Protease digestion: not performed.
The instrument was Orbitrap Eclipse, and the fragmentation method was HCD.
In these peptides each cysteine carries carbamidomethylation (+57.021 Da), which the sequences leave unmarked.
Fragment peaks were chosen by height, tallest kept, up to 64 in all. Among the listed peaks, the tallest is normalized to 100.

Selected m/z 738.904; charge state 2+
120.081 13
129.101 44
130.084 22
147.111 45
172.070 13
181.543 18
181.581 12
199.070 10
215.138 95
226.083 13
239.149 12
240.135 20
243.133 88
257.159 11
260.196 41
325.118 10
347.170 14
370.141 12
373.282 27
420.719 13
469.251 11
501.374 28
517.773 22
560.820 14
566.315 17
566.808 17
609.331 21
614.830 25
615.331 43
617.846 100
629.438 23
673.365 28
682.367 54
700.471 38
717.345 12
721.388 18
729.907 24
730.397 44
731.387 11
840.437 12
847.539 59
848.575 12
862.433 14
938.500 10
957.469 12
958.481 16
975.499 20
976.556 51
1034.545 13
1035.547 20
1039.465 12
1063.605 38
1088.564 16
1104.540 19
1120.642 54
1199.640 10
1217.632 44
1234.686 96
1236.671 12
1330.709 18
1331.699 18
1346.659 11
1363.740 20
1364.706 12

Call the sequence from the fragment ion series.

Precursor at m/z 738.904 and 2+, hence neutral mass 1475.793 Da.

y ions read from the C-terminal end; the starting point is water plus a proton (19.018):
y1 147.111: +128.093 = K
y2 260.196: +113.085 = L/I
y3 373.282: +113.086 = L/I
y4 501.374: +128.092 = K
y5 629.438: +128.064 = Q
y6 700.471: +71.033 = A
y7 847.539: +147.068 = F
y9 1063.605: +216.066 = possibly D + T, or E + S
y10 1120.642: +57.037 = G
y11 1234.686: +114.044 = N
y12 1363.740: +129.054 = E
From: last y ion; to: whole peptide (MH+); difference: 113.06 = L/I

The b series goes from the N-terminus, and its starting value is a proton (1.007):
b2 243.133: +242.126 = possibly E + L/I, or K + N
b 1104.540: +861.407 = unidentified residues
b 1217.632: +113.092 = L/I
b 1330.709: +113.077 = L/I
From the last b ion to the whole peptide (MH+, less water): 128.08 = K

What the steps support is LENG<216.066>FAQKLLK; they leave the rest open. Any L could be I.

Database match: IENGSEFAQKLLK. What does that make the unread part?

The gap of 216.066 is SE, calculated 216.075.
Its calculated mass is 1475.798 Da, and the precursor gives 1475.793.

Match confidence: 99%
Peaks accounted for: imm F = 120.081, y1-NH3 = 130.084, y1 = 147.111, a2 = 215.138, b2 = 243.133, y2 = 260.196, int. FAQ = 347.170, y3 = 373.282, y4 = 501.374, y10++ = 560.820, y11-NH3++ = 609.331, y11++ = 617.846, y5 = 629.438, y12-H2O++ = 673.365, y12++ = 682.367, y6 = 700.471, precursor-H2O++ = 729.907, precursor-NH3++ = 730.397, y7 = 847.539, y9 = 1063.605, b10 = 1104.540, y10 = 1120.642, b11 = 1217.632, y11 = 1234.686, b12 = 1330.709, y12 = 1363.740